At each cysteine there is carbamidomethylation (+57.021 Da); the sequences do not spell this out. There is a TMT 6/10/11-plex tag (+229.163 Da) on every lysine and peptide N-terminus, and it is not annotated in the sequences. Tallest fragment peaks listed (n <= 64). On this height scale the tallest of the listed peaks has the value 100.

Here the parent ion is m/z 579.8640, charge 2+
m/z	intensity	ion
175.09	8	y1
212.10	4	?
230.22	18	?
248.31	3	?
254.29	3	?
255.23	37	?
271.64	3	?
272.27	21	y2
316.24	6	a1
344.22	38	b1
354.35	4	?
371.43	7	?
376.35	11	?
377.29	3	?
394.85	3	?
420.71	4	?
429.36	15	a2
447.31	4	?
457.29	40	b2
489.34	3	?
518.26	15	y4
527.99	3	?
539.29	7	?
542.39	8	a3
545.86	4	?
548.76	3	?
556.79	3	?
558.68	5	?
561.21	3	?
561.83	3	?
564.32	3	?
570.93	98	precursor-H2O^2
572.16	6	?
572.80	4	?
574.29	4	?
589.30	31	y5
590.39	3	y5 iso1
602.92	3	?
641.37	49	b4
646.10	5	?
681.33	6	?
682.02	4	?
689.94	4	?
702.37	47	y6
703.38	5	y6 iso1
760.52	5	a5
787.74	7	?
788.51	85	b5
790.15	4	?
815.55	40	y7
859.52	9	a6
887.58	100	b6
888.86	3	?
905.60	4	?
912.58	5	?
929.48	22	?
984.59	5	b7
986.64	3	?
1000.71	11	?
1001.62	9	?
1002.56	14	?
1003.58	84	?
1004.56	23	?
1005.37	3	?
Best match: NLLAFVPR
Certainty: secure
Elemental formula: C52[13C]4H92N13[15N]O12
Monoisotopic mass: 1157.7124 Da
Cleavages seen: 7 of 7
Protein match: Auxin transport protein BIG (PAPYR_8637, A0ABQ8UET3)
Location: 1705-1712
Organism: Paratrimastix pyriformis

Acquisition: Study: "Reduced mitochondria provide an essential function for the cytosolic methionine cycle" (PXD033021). The sample under study is from Paratrimastix pyriformis. Sample conditions: material: cells; tmt channels: differential centrifugation subcellular fractions (LOPIT). Protein digestion was performed with trypsin. Fragmentation by CID; spectra measured on Orbitrap Fusion. Fragment tolerance: 0.5 m/z.